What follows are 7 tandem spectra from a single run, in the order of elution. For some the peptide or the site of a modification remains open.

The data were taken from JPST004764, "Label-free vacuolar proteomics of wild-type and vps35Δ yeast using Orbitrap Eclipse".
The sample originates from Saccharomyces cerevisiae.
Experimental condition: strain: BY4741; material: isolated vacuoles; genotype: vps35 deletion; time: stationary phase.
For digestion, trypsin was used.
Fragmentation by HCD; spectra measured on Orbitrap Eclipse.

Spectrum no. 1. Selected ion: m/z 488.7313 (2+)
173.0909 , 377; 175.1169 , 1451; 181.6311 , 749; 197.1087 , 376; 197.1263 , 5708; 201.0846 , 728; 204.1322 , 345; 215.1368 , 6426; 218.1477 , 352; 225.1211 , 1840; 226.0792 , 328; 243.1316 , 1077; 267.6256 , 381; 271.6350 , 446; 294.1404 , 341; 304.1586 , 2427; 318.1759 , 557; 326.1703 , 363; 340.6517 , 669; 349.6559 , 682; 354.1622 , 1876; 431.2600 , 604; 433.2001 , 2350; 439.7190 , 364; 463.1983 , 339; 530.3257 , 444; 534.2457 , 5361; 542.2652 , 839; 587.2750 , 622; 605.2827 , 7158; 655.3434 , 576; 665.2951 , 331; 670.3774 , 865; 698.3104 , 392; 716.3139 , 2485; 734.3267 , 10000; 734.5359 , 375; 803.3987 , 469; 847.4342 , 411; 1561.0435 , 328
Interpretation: EIEATEER - 99%
PTMs: none; Taxon: Saccharomyces cerevisiae; Order not shown by the fragments: E1-I2
Fragment matches:
AT internal	173.09
y1	175.12
EA internal	201.08
a2	215.14
b2-H2O	225.12
b2	243.13
y4++	267.63
y5-H2O++	294.14
y2	304.16
b3-H2O	354.16
y3	433.20
y4	534.25
y5-H2O	587.28
y5	605.28
y6-H2O	716.31
y6	734.33

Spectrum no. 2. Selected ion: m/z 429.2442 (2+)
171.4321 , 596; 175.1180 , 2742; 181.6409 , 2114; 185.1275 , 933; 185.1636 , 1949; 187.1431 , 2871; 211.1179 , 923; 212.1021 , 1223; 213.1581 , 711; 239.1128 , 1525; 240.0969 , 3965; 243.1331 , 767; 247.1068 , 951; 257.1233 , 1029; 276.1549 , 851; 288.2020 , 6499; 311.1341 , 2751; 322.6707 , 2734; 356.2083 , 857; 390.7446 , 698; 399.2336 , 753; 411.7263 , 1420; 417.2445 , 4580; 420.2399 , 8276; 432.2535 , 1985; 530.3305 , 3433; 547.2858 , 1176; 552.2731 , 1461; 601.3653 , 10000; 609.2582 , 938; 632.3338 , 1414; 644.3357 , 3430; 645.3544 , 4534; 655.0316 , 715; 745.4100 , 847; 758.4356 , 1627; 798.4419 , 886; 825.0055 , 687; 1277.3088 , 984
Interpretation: QQALELR - 99%
PTMs: none; Taxon: Saccharomyces cerevisiae; Order not shown by the fragments: none
Fragment matches:
y1	175.12
AL internal	185.13
b2-H2O	239.11
b2-NH3	240.10
LE internal	243.13
b2	257.12
y2	288.20
b3-NH3	311.13
y6-H2O++	356.21
y3-H2O	399.23
y3	417.24
p-H2O++	420.24
y4	530.33
b5-H2O	552.27
y5	601.37

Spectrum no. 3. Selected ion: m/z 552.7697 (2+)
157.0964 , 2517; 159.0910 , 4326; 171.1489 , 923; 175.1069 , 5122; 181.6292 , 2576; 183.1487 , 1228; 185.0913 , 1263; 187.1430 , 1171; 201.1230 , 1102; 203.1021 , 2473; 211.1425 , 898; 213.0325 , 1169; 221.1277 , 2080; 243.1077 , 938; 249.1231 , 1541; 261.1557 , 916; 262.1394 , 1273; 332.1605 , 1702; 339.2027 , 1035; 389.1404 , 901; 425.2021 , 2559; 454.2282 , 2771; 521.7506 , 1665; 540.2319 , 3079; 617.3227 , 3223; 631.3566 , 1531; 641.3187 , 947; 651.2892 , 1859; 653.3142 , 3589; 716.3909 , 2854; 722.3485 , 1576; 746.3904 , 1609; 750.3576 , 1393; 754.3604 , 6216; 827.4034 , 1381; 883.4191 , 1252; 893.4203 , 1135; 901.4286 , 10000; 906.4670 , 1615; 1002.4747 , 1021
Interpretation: TTFTIDYDK via the M+1 peak - 90%
PTMs: none; Order not shown by the fragments: D8-K9
Fragment matches:
a2	175.11
b2-H2O	185.09
b2	203.10
TF-CO internal	221.13
TF internal	249.12
y2	262.14
b3-H2O	332.16
y3	425.20
y4	540.23
y5	653.31
y6	754.36
y7-H2O	883.42
y7	901.43
y8	1002.47

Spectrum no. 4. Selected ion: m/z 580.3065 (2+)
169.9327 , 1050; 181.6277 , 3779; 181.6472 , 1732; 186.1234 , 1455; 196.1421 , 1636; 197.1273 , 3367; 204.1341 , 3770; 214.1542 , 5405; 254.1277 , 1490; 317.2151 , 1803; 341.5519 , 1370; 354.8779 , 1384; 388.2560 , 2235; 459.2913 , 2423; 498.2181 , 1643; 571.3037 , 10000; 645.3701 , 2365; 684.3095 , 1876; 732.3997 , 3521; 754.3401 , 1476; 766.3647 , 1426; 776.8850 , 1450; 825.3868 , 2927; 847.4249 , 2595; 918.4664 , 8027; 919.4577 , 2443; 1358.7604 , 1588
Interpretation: QIADSWAAIGK - 99%
PTMs: none; Taxon: Saccharomyces cerevisiae; Order not shown by the fragments: Q1-I2, G10-K11
Fragment matches:
y2-H2O	186.12
y2	204.13
a2	214.15
y3	317.22
y4	388.26
y5	459.29
b5-NH3	498.22
p-H2O++	571.30
y6	645.37
y7	732.40
b7-H2O	754.34
b8-H2O	825.39
y8	847.42
y9	918.47

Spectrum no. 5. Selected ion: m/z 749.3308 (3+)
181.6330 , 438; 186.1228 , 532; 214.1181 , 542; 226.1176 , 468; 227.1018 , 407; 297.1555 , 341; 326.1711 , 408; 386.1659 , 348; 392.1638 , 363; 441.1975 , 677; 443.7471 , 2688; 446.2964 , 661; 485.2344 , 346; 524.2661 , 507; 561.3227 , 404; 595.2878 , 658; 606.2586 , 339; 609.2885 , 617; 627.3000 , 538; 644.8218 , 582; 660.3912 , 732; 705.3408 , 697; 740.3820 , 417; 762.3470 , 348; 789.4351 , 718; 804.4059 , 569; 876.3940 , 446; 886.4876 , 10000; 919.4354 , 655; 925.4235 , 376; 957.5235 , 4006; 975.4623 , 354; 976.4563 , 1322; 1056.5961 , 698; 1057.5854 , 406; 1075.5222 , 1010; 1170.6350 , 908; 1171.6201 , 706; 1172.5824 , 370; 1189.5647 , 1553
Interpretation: DRDYPVESFPDPYPC(+57.02)FNK - 60%
Fragment matches:
y7	925.42

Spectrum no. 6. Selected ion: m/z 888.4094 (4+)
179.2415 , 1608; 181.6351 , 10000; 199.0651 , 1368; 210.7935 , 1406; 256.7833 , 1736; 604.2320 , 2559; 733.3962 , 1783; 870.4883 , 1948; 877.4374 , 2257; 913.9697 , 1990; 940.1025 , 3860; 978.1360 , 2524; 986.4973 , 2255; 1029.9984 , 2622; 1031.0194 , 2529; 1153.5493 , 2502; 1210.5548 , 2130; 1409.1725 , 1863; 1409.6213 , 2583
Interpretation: QGSSNFISYFDDMSFEHRPSILDGSVNEPFK - 60%
Fragment matches:
b6-NH3	604.23
y6	733.40
y8	877.44
b25+++	940.10
y17++	986.50
y18++	1030.00
y21++	1210.55
y24++	1409.17
b25++	1409.62

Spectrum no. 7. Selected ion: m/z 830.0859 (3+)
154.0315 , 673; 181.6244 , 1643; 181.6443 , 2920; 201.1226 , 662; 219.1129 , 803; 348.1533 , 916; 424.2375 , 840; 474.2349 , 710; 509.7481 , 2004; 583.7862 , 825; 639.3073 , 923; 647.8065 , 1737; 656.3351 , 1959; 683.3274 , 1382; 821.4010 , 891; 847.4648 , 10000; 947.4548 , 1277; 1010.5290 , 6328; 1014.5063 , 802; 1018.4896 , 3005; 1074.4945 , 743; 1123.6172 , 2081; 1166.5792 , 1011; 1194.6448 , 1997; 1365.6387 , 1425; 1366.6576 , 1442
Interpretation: QREEIYQAFEAIYPVLSEFR - 90%
PTMs: none; Taxon: Saccharomyces cerevisiae; Order not shown by the fragments: Q1-I5, Y6-Q7, F9-E10, P14-R20
Fragment matches:
LS internal	201.12
AF internal	219.11
AFE internal	348.15
y7++	424.24
b7++	474.23
b8++	509.75
b5-NH3	639.31
b10++	647.81
b5	656.34
b11++	683.33
b13++	821.40
y7	847.46
b7	947.45
y8	1010.53
b8	1018.49
y9	1123.62
y10	1194.64
b11	1365.64